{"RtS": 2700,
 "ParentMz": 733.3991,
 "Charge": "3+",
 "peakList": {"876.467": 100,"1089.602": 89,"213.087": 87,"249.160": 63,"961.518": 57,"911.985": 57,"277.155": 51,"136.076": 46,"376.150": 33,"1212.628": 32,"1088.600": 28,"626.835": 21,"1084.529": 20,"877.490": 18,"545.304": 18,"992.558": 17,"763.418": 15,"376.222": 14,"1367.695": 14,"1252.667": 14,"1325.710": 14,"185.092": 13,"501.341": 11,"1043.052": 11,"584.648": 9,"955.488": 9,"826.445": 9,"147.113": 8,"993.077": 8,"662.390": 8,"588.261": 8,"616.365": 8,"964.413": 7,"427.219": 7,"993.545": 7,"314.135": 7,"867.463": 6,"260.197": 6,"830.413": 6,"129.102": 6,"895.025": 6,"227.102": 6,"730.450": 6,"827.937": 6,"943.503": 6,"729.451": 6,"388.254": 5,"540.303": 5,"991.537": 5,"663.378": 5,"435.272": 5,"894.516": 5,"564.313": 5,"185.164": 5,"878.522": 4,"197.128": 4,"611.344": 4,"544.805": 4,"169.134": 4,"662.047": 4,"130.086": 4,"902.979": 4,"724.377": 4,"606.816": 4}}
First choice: LYVAPESLIKEEYVEFLR [99%]
Modified residues: none; Molecular formula: C104H160N22O30; Calculated mass: 2197.1671 Da; Mass error: +3.8 ppm; Matched intensity: 52%; Bond coverage: 14 of 17; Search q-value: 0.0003; Protein match: DNA helicase RecQ (Celly_0030, F0RFC3); Location: 117-134; Precursor neutral mass: 2197.175 Da; Specificity: one end was not made by the enzyme; Order not shown by the fragments: S7-L8, F16-R18
Fragment matches:
136.076,imm(Y)
227.102,internal PE
249.160,a2
277.155,b2
314.135,internal PES
376.222,b3
427.219,internal PESL
435.272,y3
540.303,internal PESLI
564.313,y4
606.816,y9(2+)
663.378,y5
763.418,y12(2+)
826.445,y6
827.937,y13(2+)
867.463,y14-H2O(2+)
876.467,y14(2+)
902.979,y15-H2O(2+)
911.985,y15(2+)
955.488,y7
961.518,y16(2+)
1043.052,y17(2+)
1084.529,y8
1212.628,y9
1325.710,y10

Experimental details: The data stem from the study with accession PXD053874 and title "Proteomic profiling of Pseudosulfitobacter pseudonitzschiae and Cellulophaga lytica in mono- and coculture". The study covers Cellulophaga lytica and Pseudosulfitobacter pseudonitzschiae. Recorded for this sample: material: cells from agar colonies; medium: RMAR agar (1.2% agar). Protease for the digest: trypsin. The mass spectrometer used was Orbitrap Exploris 480, with HCD as the fragmentation method.